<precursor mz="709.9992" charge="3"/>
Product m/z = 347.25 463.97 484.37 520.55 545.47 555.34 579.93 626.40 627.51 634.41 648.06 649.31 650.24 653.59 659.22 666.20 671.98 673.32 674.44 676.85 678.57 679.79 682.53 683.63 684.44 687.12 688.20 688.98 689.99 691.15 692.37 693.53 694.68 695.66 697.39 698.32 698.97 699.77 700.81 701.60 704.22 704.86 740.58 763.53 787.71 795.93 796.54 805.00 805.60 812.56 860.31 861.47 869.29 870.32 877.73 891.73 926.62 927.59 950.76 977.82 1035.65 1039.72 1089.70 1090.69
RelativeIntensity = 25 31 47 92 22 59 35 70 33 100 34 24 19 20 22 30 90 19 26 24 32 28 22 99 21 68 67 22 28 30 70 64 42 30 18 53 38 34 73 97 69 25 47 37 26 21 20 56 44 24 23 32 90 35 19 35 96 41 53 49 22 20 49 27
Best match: DLYKENPNDLGGWAAHGDR
Confidence in the match: confident
Modified residues: none
Precursor mass error: -0.6 ppm
Matched intensity: 50%
Bond coverage: 14 of 18
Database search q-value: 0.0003
Observed mass: 2126.976 Da
Order not fixed by the main ion series: P7-D9, G17-D18
Matched peaks: y3 (347.25) | y9++ (463.97) | y4 (484.37) | y10++ or b4 (520.55) | b9++ (545.47) | y5 (555.34) | y16+++ (579.93) | y6 (626.40) | y6 iso1 (627.51) | b12++ (659.22) | y18+++ (671.98) | y13-H2O++ (674.44) | y13++ (683.63) | precursor-H2O+++ (704.22) | y14++ (740.58) | b6 (763.53) | b14++ (787.71) | y15++ (805.00) | y7 (812.56) | y16++ or y8 (869.29) | b16++ (891.73) | y9 (926.62) | y9 iso1 (927.59) | y17++ (950.76) | b18++ (977.82) | y10 (1039.72) | b9 (1089.70) | b9 iso1 (1090.69)

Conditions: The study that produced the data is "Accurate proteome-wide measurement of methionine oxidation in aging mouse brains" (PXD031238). organism=Mus musculus. Experimental condition: strain: C57BL/6; material: brain cortex. The protease used was trypsin. Fragmentation by CID; spectra measured on Orbitrap Fusion Lumos. The fragment scans are low resolution (about ±0.5 m/z).